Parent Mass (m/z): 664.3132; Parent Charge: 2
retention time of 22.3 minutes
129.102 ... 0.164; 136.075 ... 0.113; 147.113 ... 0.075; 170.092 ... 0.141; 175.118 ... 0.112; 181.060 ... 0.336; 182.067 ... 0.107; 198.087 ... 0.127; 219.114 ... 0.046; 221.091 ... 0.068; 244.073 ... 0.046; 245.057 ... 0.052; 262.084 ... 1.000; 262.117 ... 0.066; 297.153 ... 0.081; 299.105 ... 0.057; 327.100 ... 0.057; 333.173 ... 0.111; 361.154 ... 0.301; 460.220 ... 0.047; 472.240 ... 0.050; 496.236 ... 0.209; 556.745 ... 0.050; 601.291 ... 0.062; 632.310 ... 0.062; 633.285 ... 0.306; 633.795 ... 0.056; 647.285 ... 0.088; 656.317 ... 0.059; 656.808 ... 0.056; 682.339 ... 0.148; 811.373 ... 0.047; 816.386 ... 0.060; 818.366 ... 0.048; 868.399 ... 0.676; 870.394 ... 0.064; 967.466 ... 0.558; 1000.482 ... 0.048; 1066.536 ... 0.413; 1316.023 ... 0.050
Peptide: NM[Oxidation]VVGESVYGEK - very high
Theoretical neutral mass: 1326.6126 Da
Precursor mass error: -0.5 ppm
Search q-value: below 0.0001
Source protein: rRNA 2'-O-methyltransferase fibrillarin (fib-1, Q22053)
Residues: 141-152
Organism: Caenorhabditis elegans
Observed mass: 1326.612 Da
Matched peaks:
129.102 ... 0.164 [y1-18]; 136.075 ... 0.113 [Y immonium]; 147.113 ... 0.075 [y1]; 170.092 ... 0.141 [?]; 175.118 ... 0.112 [?]; 181.060 ... 0.336 [?]; 182.067 ... 0.107 [?]; 198.087 ... 0.127 [b2-64]; 219.114 ... 0.046 [?]; 221.091 ... 0.068 [internal YG]; 244.073 ... 0.046 [b2-18]; 245.057 ... 0.052 [b2-17]; 262.084 ... 1.000 [b2]; 262.117 ... 0.066 [?]; 297.153 ... 0.081 [b3-64]; 299.105 ... 0.057 [?]; 327.100 ... 0.057 [?]; 333.173 ... 0.111 [y3]; 361.154 ... 0.301 [b3]; 460.220 ... 0.047 [b4]; 472.240 ... 0.050 [?]; 496.236 ... 0.209 [y4]; 556.745 ... 0.050 [?]; 601.291 ... 0.062 [?]; 632.310 ... 0.062 [p-64(2+)]; 633.285 ... 0.306 [?]; 633.795 ... 0.056 [?]; 647.285 ... 0.088 [?]; 656.317 ... 0.059 [?]; 656.808 ... 0.056 [?]; 682.339 ... 0.148 [y6]; 811.373 ... 0.047 [y7]; 816.386 ... 0.060 [?]; 818.366 ... 0.048 [?]; 868.399 ... 0.676 [y8]; 870.394 ... 0.064 [?]; 967.466 ... 0.558 [y9]; 1000.482 ... 0.048 [?]; 1066.536 ... 0.413 [y10]; 1316.023 ... 0.050 [?]

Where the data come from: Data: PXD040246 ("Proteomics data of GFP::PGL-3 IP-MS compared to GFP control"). Sample organism: Caenorhabditis elegans. Experimental condition: material: embryos; treatment: heat stress (26 °C); extract: GFP-Trap immunoprecipitation. Protease used: trypsin. Data were collected with HCD fragmentation on Orbitrap Exploris 480.